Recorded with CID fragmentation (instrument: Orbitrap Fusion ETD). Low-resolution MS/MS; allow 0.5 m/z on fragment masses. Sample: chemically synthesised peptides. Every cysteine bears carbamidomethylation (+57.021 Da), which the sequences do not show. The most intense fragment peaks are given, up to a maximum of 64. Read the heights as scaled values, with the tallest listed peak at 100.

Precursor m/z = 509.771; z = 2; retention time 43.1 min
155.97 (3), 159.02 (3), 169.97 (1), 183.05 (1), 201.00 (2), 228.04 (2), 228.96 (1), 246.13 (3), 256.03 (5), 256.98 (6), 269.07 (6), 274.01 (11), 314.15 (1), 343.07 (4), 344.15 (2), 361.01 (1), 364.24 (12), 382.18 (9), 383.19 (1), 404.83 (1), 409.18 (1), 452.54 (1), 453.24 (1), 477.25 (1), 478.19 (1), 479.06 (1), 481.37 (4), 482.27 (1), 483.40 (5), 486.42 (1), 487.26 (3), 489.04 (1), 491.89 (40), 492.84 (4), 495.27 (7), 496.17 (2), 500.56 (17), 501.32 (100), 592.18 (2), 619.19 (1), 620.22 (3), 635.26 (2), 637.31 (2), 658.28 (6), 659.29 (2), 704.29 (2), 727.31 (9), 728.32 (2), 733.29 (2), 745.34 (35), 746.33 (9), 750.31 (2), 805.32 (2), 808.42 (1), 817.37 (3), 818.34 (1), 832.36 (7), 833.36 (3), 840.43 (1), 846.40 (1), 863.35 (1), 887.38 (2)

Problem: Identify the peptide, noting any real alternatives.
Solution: WSSYLLIH [very high, 99%]

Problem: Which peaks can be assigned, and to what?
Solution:
155.97 y(1)
246.13 a(2)
256.03 b(2)-H2O
256.98 b(2)-NH3
269.07 y(2)
274.01 b(2)
343.07 b(3)-H2O
364.24 y(3)-H2O or y(6)-H2O++
382.18 y(3)
383.19 y(3) iso1
495.27 y(4)
496.17 y(4) iso1
500.56 parent-H2O++
620.22 b(5)-NH3
658.28 y(5)
659.29 y(5) iso1
727.31 y(6)-H2O
728.32 y(6)-H2O iso1
733.29 b(6)-NH3
745.34 y(6)
746.33 y(6) iso1
832.36 y(7)
833.36 y(7) iso1

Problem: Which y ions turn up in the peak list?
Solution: y1, y2, y3, y4, y5, y6 and y7.

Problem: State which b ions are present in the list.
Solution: b2.

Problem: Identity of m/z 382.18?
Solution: That peak, m/z 382.18, is y(3): the last 3 residues (LIH), charge 1+.